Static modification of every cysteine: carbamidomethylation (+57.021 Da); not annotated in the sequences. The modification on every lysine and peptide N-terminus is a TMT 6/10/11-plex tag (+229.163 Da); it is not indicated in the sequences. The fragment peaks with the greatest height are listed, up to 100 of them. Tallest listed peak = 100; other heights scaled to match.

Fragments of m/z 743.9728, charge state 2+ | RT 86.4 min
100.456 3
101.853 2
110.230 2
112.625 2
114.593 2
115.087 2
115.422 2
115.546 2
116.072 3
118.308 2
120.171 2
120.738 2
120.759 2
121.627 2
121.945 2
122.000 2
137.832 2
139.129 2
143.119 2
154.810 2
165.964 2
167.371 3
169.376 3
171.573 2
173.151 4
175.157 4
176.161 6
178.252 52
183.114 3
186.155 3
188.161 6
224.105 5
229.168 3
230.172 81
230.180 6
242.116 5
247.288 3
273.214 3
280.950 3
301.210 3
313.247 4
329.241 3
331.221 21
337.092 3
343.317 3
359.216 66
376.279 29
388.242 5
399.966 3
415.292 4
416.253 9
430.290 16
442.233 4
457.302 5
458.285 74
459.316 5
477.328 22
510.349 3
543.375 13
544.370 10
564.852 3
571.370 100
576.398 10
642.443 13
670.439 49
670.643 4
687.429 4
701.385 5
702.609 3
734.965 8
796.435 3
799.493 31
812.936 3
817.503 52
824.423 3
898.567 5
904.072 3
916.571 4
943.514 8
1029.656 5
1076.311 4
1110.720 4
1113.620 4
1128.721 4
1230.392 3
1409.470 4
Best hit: EVLVP[+15.9949]QVTK
Certainty: fair
Precursor neutral mass: 1485.931 Da
Fragment matches: [(230.172, "tag ion"), (242.116, "internal-P[+15.9949]Q"), (331.221, "a1+"), (359.216, "b1+"), (376.279, "y1+"), (430.290, "a2+"), (442.233, "internal-P[+15.9949]QVT"), (458.285, "b2+"), (459.316, "y2-H2O+"), (477.328, "y2+"), (543.375, "a3+"), (571.370, "b3+"), (576.398, "y3+"), (642.443, "a4+"), (670.439, "b4+"), (687.429, "y4-NH3+"), (734.965, "parent-H2O++"), (799.493, "y5-H2O+"), (817.503, "y5+"), (898.567, "y6-H2O+"), (916.571, "y6+"), (1029.656, "y7+"), (1110.720, "y8-H2O+"), (1128.721, "y8+")]

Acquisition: Sample: Desulfitobacterium hafniense DCB-2. Proteins were digested with trypsin. Mass spectrometer Orbitrap Fusion Lumos, fragmentation HCD.